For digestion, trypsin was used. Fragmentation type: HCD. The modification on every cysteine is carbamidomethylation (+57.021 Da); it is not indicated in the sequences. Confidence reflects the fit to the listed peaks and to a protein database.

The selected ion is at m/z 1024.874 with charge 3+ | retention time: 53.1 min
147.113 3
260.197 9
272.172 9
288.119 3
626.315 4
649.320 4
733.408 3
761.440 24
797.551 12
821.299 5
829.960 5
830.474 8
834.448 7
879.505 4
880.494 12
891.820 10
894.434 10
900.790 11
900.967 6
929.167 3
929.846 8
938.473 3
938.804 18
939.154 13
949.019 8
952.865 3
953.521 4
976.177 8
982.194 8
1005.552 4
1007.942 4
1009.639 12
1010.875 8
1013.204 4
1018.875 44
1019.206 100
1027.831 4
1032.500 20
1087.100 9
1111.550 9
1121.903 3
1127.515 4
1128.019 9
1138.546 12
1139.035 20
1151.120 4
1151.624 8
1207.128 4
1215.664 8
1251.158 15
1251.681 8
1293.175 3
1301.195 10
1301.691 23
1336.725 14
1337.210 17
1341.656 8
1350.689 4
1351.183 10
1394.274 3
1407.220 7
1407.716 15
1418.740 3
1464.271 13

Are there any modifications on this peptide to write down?
No, there is none to report.

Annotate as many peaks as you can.
147.113 [y1]; 260.197 [y2]; 797.551 [y7]; 1009.639 [y9]; 761.440 [y14++]; 829.960 [y15++]; 880.494 [y16++]; 949.019 [y17++]; 1005.552 [y18++]; 1087.100 [y19++]; 1151.120 [y20++]; 1301.195 [y23++]; 1336.725 [y24++]; 929.167 [y25+++]; 288.119 [b3]; 1032.500 [b19++]; 1138.546 [b21++]; 1350.689 [b25++]; 1407.220 [b26++]; 626.315 [b7-H2O]; 1341.656 [b25-H2O++]; 1018.875 [prec-H2O+++]; 1019.206 [prec-NH3+++]; 1151.624 [y20++ 13C]; 1301.691 [y23++ 13C]; 1351.183 [b25++ 13C]; 1407.716 [b26++ 13C]

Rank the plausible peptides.
ESALATAQQYLHTHPSGRDPDTPILIIK
Estimated probability: 99%